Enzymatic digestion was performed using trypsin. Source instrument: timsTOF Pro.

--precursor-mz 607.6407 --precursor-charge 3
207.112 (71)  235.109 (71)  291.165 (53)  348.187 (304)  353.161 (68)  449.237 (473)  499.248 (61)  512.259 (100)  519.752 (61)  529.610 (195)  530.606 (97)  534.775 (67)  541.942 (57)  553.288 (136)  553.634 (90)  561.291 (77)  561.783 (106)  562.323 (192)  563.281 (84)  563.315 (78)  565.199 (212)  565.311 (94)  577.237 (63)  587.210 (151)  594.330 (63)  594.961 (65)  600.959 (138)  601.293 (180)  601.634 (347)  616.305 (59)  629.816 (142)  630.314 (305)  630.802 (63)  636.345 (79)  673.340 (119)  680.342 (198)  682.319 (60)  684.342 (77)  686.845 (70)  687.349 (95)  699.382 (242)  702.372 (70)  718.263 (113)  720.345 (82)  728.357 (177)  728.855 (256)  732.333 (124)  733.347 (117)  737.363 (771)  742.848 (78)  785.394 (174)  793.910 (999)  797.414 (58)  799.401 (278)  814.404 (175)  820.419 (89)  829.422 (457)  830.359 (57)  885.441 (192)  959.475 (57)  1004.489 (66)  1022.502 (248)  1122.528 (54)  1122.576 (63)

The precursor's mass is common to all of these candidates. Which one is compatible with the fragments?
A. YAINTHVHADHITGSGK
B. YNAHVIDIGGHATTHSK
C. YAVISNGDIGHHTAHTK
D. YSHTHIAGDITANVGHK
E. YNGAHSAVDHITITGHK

It is A, YAINTHVHADHITGSGK. b and y ions matched in the spectrum: 19 for A, 1 for B, 3 for C, 1 for D and 1 for E.

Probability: 0.99
Ion assignments: y15(2+) = 793.910, b13(2+) = 737.363, y5 = 449.237, y16(2+) = 829.422, prec-18(3+) = 601.634, b3 = 348.187, b7 = 799.401, b13-17(2+) = 728.855, y10 = 1022.502, y7 = 699.382, y13(2+) = 680.342, y6 = 562.323, y9 = 885.441, b13-18(2+) = 728.357, y8 = 814.404, y15-17(2+) = 785.394, y12(2+) = 629.816, y16(3+) = 553.288, b12(2+) 13C = 687.349, y16-18(2+) = 820.419, b5 = 563.281, y11(2+) = 561.291, b2 = 235.109, a2 = 207.112, b12(2+) = 686.845, y10-18 = 1004.489, b6-18 = 682.319, b10 = 1122.528, y3 = 291.165